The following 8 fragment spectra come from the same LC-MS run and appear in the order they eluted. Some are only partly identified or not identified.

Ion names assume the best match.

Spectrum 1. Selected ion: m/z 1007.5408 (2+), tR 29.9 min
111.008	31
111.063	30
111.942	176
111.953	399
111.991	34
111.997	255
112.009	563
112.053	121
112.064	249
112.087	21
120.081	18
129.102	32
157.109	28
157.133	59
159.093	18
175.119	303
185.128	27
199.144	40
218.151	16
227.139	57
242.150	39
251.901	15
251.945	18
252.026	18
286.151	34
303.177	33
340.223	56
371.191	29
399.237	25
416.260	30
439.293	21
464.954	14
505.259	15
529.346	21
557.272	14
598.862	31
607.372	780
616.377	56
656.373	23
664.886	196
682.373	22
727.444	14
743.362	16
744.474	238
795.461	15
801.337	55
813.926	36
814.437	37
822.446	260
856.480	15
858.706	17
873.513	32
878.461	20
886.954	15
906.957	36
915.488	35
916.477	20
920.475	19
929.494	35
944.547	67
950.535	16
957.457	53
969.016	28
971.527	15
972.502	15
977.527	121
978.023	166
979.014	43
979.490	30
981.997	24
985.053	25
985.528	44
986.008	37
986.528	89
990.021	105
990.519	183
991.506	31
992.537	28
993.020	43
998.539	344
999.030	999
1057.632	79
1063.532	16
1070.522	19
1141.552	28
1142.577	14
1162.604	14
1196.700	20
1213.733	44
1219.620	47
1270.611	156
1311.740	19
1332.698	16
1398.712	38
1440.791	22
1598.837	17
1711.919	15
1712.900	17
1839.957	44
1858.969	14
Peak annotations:
R-NH3 immonium	112.09
y_1-H2O	157.11
a_2	157.13
W immonium	159.09
y_1	175.12
b_2	185.13
b_3	242.15
y_2-NH3	286.15
y_2	303.18
b_4	371.19
y_3-NH3	399.24
y_3	416.26
y_4	529.35
b_5	557.27
y_10-NH3(2+)	598.86
y_10(2+)	607.37
y_5	616.38
y_11-NH3(2+)	656.37
y_11(2+)	664.89
y_6-NH3	727.44
b_13(2+)	743.36
y_6	744.47
b_7	801.34
y_13-NH3(2+)	813.93
y_13(2+)	822.45
y_7-NH3	856.48
y_7	873.51
y_14-NH3(2+)	878.46
y_14(2+)	886.95
y_15-NH3(2+)	906.96
y_15(2+)	915.49
b_16(2+)	920.48
y_8	944.55
b_8	957.46
precursor-H2O(2+)	998.54
precursor-NH3(2+)	999.03
y_9	1057.63
b_9	1070.52
b_10	1141.55
y_10-NH3	1196.70
y_10	1213.73
b_11	1270.61
y_11-NH3	1311.74
b_12	1398.71
y_12-NH3	1440.79
b_14	1598.84
b_15	1711.92
b_16	1839.96
Best hit: AIGEWEDRLAEKSLLQR
Reliability: 0.99
Runners-up: n/a
Chemical formula: C88H144N26O28
Calculated mass: 2013.0643 Da
Neutral mass: 2013.067 Da

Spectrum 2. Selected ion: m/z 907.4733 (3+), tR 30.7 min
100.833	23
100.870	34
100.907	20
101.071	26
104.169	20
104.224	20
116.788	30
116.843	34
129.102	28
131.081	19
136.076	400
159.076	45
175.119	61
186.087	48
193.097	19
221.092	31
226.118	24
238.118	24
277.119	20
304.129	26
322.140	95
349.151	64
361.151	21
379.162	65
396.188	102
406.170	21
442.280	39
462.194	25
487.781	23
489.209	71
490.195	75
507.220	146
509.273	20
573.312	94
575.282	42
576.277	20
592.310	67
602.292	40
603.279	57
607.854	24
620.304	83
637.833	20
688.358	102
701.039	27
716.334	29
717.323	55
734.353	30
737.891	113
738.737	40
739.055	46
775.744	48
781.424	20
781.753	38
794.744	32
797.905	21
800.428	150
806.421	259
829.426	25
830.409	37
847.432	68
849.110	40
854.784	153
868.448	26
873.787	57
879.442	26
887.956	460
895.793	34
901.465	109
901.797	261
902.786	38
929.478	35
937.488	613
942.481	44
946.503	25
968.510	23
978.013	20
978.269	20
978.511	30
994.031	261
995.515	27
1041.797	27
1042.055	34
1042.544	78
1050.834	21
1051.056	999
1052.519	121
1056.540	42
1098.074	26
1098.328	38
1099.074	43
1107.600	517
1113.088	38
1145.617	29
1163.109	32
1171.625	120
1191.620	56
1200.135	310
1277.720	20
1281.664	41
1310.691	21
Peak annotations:
Q immonium	101.07
a_2	131.08
Y immonium	136.08
b_2	159.08
y_1	175.12
internal GQ	186.09
internal GY-CO	193.10
internal GY	221.09
b_3-H2O	304.13
b_3	322.14
internal YGQ	349.15
b_4-H2O	361.15
b_4	379.16
internal GYGQ	406.17
y_8(2+)	487.78
b_5-H2O	489.21
b_5-NH3	490.20
b_5	507.22
y_10(2+)	573.31
a_6	592.31
b_6-H2O	602.29
b_6-NH3	603.28
b_6	620.30
y_11(2+)	637.83
y_12(2+)	688.36
b_7-H2O	716.33
b_7-NH3	717.32
b_7	734.35
y_13(2+)	737.89
y_14-NH3(2+)	797.91
y_21(3+)	800.43
y_14(2+)	806.42
b_8-H2O	829.43
b_8-NH3	830.41
b_8	847.43
y_22(3+)	854.78
y_23(3+)	873.79
y_15-NH3(2+)	879.44
y_15(2+)	887.96
precursor-H2O(3+)	901.47
precursor-NH3(3+)	901.80
b_9-NH3	929.48
y_16(2+)	937.49
b_9	946.50
y_17(2+)	994.03
y_18-H2O(2+)	1042.06
y_18-NH3(2+)	1042.54
y_18(2+)	1051.06
y_19-NH3(2+)	1099.07
y_19(2+)	1107.60
y_10	1145.62
y_20-NH3(2+)	1163.11
y_20(2+)	1171.63
y_21-NH3(2+)	1191.62
y_21(2+)	1200.14
y_22(2+)	1281.66
Best hit: TGYGQINIVYHVTEGNPYRVGNIR
Reliability: 0.99
Runners-up: n/a
Chemical formula: C121H186N36O36
Calculated mass: 2719.3830 Da
Neutral mass: 2719.398 Da

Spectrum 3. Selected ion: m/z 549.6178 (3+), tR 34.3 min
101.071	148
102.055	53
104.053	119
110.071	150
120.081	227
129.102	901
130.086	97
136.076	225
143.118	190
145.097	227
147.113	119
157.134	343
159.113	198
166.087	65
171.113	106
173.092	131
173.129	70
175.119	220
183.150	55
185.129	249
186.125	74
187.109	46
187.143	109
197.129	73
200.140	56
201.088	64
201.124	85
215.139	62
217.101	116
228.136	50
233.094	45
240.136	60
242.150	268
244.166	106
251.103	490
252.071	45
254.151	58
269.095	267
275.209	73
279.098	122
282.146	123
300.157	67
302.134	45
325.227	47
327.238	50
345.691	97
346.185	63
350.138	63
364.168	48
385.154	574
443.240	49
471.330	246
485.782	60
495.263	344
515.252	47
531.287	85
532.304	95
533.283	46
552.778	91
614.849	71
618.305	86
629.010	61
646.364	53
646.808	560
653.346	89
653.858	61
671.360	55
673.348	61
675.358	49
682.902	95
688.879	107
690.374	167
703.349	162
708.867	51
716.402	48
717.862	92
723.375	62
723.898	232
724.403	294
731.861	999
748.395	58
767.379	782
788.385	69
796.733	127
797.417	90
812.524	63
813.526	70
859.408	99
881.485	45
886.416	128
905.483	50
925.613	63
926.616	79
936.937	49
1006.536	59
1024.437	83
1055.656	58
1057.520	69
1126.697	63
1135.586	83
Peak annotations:
E immonium	102.06
M immonium	104.05
a_2	157.13
y_1	175.12
b_2	185.13
internal GLG	228.14
b_3	242.15
internal DLA	300.16
y_5(2+)	345.69
y_8(2+)	495.26
y_9(2+)	552.78
y_10(2+)	618.31
y_11(2+)	646.81
y_5-NH3	673.35
y_5	690.37
y_12(2+)	703.35
y_13(2+)	731.86
y_14(2+)	767.38
y_7-NH3	859.41
Best hit: IAGLGMDLADMERVR
Reliability: 0.99
Runners-up: n/a
Chemical formula: C68H119N21O22S2
Calculated mass: 1645.8280 Da
Neutral mass: 1645.832 Da

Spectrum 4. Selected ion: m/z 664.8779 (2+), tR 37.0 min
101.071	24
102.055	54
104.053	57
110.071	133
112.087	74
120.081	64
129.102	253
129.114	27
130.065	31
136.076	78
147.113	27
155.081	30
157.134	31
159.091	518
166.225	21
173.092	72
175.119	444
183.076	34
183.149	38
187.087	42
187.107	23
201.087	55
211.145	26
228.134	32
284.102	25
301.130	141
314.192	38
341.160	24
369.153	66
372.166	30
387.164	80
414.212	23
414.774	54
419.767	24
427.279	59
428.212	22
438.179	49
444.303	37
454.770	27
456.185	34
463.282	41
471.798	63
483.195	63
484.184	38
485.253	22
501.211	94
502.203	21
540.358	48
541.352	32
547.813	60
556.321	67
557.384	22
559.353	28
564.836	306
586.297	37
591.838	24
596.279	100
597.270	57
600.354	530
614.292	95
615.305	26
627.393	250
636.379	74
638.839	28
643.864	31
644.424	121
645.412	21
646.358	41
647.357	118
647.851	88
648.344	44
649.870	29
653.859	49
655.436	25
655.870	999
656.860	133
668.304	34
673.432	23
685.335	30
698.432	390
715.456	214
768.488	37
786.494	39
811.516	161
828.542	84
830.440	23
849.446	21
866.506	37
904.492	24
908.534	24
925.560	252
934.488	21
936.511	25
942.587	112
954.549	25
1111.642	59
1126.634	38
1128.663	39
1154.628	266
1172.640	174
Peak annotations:
a_1	102.06
R-NH3 immonium	112.09
R immonium	129.11
W immonium	159.09
a_2	173.09
y_1	175.12
b_2-H2O	183.08
b_2	201.09
internal NL	228.13
internal WN	301.13
y_2-NH3	314.19
b_3-H2O	369.15
internal AWN	372.17
b_3	387.16
internal WNL	414.21
y_7(2+)	414.77
y_3-NH3	427.28
y_3	444.30
y_8-NH3(2+)	463.28
y_8(2+)	471.80
b_4-H2O	483.20
b_4-NH3	484.18
internal AWNL	485.25
b_4	501.21
y_4-NH3	540.36
y_9-NH3(2+)	556.32
y_4	557.38
y_9(2+)	564.84
a_5	586.30
y_10-NH3(2+)	591.84
b_5-H2O	596.28
b_5-NH3	597.27
y_10(2+)	600.35
b_5	614.29
y_5-NH3	627.39
y_5	644.42
precursor-H2O(2+)	655.87
b_6-NH3	668.30
b_6	685.34
y_6-NH3	698.43
y_6	715.46
y_7-NH3	811.52
y_7	828.54
y_8-NH3	925.56
y_8	942.59
y_9-NH3	1111.64
a_10	1126.63
y_9	1128.66
b_10	1154.63
Best hit: EAWNLASILRR
Reliability: 0.99
Runners-up: n/a
Chemical formula: C59H97N19O16
Calculated mass: 1327.7361 Da
Neutral mass: 1327.741 Da

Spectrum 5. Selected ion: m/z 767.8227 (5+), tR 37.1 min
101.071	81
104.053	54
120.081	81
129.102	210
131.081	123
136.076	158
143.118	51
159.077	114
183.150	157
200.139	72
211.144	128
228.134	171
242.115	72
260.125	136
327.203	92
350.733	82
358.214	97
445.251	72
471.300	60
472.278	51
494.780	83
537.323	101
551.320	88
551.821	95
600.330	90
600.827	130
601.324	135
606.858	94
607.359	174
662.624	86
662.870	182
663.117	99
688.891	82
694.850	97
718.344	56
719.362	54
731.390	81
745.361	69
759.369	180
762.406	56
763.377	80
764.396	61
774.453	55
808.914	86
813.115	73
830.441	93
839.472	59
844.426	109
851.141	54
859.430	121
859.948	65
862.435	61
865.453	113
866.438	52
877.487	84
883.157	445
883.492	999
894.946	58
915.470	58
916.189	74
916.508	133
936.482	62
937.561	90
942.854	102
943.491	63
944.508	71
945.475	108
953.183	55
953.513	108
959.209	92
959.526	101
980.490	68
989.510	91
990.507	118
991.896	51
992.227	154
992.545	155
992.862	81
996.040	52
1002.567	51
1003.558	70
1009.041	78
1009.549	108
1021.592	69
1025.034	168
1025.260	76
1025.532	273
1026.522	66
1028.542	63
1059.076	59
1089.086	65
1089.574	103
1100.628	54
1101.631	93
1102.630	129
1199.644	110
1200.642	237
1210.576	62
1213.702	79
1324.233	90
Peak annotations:
Q immonium	101.07
M immonium	104.05
F immonium	120.08
a_2	131.08
Y immonium	136.08
b_2	159.08
b_3-H2O	242.12
b_3	260.13
internal VVQ	327.20
internal PLF	358.21
y_4	445.25
internal PLFI	471.30
y_13(2+)	719.36
b_8-H2O	745.36
b_8	763.38
y_22(3+)	813.12
b_9-H2O	844.43
b_9	862.44
y_8	865.45
y_24(3+)	883.16
y_16(2+)	883.49
y_25(3+)	916.19
b_10-H2O	943.49
precursor(4+)	959.53
y_9	980.49
y_27(3+)	991.90
y_27(3+)+i	992.23
y_19(2+)	1025.03
y_19(2+)+i	1025.53
y_20(2+)	1089.09
b_11	1089.57
y_11	1210.58
y_24(2+)	1324.23
Best hit: SATMTTGLVVQVPLFIKPGEKISVKTEDGSYLGRVN
Reliability: 0.90
Runners-up: n/a
Chemical formula: C171H284N44O53S
Calculated mass: 3834.0601 Da
Neutral mass: 3834.077 Da

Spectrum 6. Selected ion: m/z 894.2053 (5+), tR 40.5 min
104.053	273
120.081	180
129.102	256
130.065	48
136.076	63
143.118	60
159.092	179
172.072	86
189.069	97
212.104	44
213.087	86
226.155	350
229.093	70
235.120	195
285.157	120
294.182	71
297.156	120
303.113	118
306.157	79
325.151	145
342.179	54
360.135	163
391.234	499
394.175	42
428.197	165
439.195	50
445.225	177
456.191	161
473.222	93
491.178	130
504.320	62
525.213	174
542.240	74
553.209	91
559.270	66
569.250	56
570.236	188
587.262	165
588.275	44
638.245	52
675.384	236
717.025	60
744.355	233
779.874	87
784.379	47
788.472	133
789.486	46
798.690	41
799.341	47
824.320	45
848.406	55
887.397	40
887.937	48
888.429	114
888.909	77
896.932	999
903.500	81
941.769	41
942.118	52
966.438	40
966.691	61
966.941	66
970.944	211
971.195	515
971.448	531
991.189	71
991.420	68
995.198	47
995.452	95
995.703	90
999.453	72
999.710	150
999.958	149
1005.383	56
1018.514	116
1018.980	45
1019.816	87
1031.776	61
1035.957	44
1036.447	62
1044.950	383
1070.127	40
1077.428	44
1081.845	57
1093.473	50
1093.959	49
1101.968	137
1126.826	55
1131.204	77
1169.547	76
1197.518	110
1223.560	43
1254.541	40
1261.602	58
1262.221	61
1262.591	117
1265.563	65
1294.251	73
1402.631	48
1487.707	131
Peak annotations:
M immonium	104.05
F immonium	120.08
Y immonium	136.08
W immonium	159.09
internal GN	172.07
b_2	189.07
internal NP	212.10
internal PD	213.09
internal PK	226.16
internal GNG	229.09
internal PH	235.12
internal NGL	285.16
y_2	294.18
b_3	303.11
internal PHA	306.16
internal GNGL	342.18
b_4	360.14
y_3	391.23
a_5	445.23
b_5-NH3	456.19
b_5	473.22
internal PDYD	491.18
y_4	504.32
a_6	559.27
b_6-H2O	569.25
b_6-NH3	570.24
b_6	587.26
internal PDYDF	638.25
y_6	675.38
y_19(3+)	717.03
y_13(2+)	744.36
y_14(2+)	779.87
y_21(3+)	784.38
y_7	788.47
b_8	799.34
y_15(2+)	848.41
y_16(2+)	896.93
y_8	903.50
y_26(3+)	941.77
y_9	1018.51
y_28(3+)	1019.82
b_10	1077.43
y_29(3+)	1081.85
y_32(3+)	1223.56
y_11	1261.60
y_34(3+)	1294.25
y_13	1487.71
Best hit: MGNGLNPDYDFWSFGKDGDSDLKDPHAPENEDDIGNLPKF
Reliability: 0.99
Runners-up: n/a
Chemical formula: C197H280N50O68S
Calculated mass: 4465.9710 Da
Neutral mass: 4465.990 Da

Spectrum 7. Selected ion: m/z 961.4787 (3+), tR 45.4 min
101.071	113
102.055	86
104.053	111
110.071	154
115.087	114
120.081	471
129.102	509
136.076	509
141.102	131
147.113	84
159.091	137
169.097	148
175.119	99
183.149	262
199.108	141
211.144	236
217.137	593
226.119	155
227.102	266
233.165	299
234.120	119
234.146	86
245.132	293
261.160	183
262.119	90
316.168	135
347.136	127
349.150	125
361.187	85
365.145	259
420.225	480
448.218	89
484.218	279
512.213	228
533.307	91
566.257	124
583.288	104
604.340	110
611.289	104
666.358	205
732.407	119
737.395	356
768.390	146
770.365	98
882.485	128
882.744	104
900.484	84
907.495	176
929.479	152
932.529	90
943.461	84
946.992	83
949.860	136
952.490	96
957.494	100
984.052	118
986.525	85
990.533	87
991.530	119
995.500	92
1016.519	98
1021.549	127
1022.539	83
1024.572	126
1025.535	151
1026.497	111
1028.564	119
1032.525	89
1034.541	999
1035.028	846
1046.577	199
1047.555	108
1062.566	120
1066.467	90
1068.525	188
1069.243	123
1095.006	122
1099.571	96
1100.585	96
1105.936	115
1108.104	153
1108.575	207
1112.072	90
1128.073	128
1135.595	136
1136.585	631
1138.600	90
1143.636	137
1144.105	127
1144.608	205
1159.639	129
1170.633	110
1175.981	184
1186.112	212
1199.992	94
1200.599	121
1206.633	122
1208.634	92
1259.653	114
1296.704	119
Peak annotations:
Q immonium	101.07
E immonium	102.06
H immonium	110.07
F immonium	120.08
y_1-H2O	129.10
Y immonium	136.08
y_1	147.11
W immonium	159.09
y_2	234.15
b_3-H2O	347.14
internal SNF	349.15
internal NFV	361.19
b_3	365.15
y_3	420.23
internal SNFV	448.22
a_4	484.22
b_4	512.21
y_4	533.31
a_5	583.29
y_5	604.34
b_5	611.29
y_6	732.41
y_16(2+)	929.48
y_8	932.53
y_18-H2O(2+)	1025.54
b_18(2+)	1026.50
y_9-H2O	1028.56
y_18(2+)	1034.54
y_9	1046.58
y_19-NH3(2+)	1099.57
y_20-NH3(2+)	1128.07
y_20(2+)	1136.59
y_10	1159.64
y_21(2+)	1186.11
y_22(2+)	1259.65
y_11	1296.70
Best hit: YSNFVGFPLNFNGEHINTVQAIWSK
Reliability: 0.50
Runners-up: YSNFVGFPINFNGEHINTVQAIWSK (prob. 0.50)
The sequence fits with Ile and with Leu.
Neutral mass: 2881.414 Da
Further peaks fit a co-eluting peptide: MIAPIIDQLSTELAGKIKVGKVDVDANNGLAATYGVR (4+, m/z 961.03): y_1 175.12, b_2 245.13, b_3 316.17, y_6 666.36, y_7 737.40, y_10 1021.55, y_11 1135.60, y_12 1206.63

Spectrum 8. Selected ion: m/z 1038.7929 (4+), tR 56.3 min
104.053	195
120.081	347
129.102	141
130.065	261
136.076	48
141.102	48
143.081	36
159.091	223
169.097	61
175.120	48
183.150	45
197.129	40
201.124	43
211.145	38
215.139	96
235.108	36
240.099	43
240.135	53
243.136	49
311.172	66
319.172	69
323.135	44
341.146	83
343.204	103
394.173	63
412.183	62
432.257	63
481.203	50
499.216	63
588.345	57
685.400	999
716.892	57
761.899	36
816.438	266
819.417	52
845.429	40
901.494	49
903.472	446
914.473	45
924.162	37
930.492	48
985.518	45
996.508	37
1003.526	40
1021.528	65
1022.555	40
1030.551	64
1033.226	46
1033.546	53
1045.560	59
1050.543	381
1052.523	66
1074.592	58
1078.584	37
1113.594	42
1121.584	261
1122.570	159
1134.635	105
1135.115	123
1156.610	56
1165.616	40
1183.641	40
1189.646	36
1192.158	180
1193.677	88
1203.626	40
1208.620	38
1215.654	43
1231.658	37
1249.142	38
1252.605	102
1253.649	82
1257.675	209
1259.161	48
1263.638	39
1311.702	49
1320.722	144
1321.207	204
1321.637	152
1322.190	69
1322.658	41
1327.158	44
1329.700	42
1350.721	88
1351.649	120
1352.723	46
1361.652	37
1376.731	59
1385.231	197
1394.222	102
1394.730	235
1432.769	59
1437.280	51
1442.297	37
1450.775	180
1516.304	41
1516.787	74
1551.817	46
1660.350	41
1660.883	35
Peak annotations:
M immonium	104.05
F immonium	120.08
Y immonium	136.08
W immonium	159.09
y_1	175.12
internal PI-CO	183.15
internal LS	201.12
internal PI	211.15
a_2	215.14
internal FS	235.11
b_2	243.14
y_3	319.17
y_7(2+)	343.20
y_4	432.26
y_6	588.35
y_7	685.40
b_13(2+)	716.89
y_8	816.44
b_7-NH3	845.43
y_9	903.47
y_10	1050.54
b_9	1074.59
y_11	1121.58
b_20(2+)	1134.64
b_30(3+)	1156.61
b_21-NH3(2+)	1183.64
b_21(2+)	1192.16
b_22-NH3(2+)	1249.14
y_12	1252.61
b_22(2+)	1257.68
b_23(2+)	1350.72
b_24-H2O(2+)	1385.23
b_24(2+)	1394.22
b_24(2+)+i	1394.73
b_13	1432.77
b_25(2+)	1450.78
b_26(2+)	1516.30
b_27(2+)	1551.82
b_29-NH3(2+)	1660.35
Best hit: EIVSYNRLVLSGTPIENRLLDMWSLMAFSMPGVLGSR
Reliability: 0.99
Runners-up: n/a
Chemical formula: C185H299N49O53S3
Calculated mass: 4151.1370 Da
Neutral mass: 4151.142 Da

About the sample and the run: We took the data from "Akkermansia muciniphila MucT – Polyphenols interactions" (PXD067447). The biological source of the sample is Akkermansia muciniphila ATCC BAA-835. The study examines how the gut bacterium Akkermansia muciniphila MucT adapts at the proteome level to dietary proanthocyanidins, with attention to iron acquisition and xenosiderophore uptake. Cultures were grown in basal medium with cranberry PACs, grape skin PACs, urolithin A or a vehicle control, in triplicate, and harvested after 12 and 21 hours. Recorded for this sample: strain: MucT (ATCC BAA-835); material: cells; medium: basal medium; treatment: vehicle control; time: 21 h. The digestion used trypsin. Acquired on Orbitrap Exploris 480 with HCD.